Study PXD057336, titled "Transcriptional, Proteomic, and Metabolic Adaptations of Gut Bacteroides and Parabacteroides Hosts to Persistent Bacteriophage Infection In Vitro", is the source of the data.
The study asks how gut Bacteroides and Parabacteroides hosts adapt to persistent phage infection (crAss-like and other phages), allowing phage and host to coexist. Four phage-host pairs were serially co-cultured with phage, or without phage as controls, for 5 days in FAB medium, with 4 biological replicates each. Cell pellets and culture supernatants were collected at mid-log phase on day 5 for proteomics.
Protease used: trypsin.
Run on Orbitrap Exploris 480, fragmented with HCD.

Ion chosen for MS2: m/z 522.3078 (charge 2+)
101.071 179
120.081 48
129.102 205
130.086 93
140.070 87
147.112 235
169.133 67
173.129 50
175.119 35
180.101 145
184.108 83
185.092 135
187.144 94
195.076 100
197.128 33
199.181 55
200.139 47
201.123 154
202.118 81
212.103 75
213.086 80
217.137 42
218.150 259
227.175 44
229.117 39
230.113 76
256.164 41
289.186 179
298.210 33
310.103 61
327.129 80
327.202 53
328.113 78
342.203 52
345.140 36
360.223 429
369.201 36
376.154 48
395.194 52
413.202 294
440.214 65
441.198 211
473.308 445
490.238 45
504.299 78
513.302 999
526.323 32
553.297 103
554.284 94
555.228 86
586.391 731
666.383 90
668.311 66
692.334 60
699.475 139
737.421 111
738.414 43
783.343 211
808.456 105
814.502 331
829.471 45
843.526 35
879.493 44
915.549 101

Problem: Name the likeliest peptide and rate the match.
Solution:
#1 QTDILIAAAK | high

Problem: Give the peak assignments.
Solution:
| m/z | ion |
|---|---|
| 147.11 | y1 |
| 218.15 | y2 |
| 289.19 | y3 |
| 360.22 | y4 |
| 473.31 | y5 |
| 586.39 | y6 |
| 699.48 | y7 |
| 814.50 | y8 |
| 915.55 | y9 |
| 230.11 | b2 |
| 345.14 | b3 |
| 129.10 | y1-H2O |
| 130.09 | y1-NH3 |
| 200.14 | y2-H2O |
| 201.12 | y2-NH3 |
| 212.10 | b2-H2O |
| 213.09 | b2-NH3 |
| 327.13 | b3-H2O |
| 328.11 | b3-NH3 |
| 440.21 | b4-H2O |
| 441.20 | b4-NH3 |
| 553.30 | b5-H2O |
| 554.28 | b5-NH3 |
| 666.38 | b6-H2O |
| 737.42 | b7-H2O |
| 808.46 | b8-H2O |
| 879.49 | b9-H2O |
| 101.07 | a1 |
| 202.12 | a2 |
| 513.30 | prec-H2O++ |
| 199.18 | IL-CO internal |
| 227.18 | IL internal |
| 229.12 | DI internal |
| 256.16 | IAA internal |
| 298.21 | LIA internal |
| 327.20 | IAAA internal |
| 342.20 | DIL internal |

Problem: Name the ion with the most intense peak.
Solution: The identity of the m/z 513.302 peak is prec-H2O++: the whole peptide after loss of water.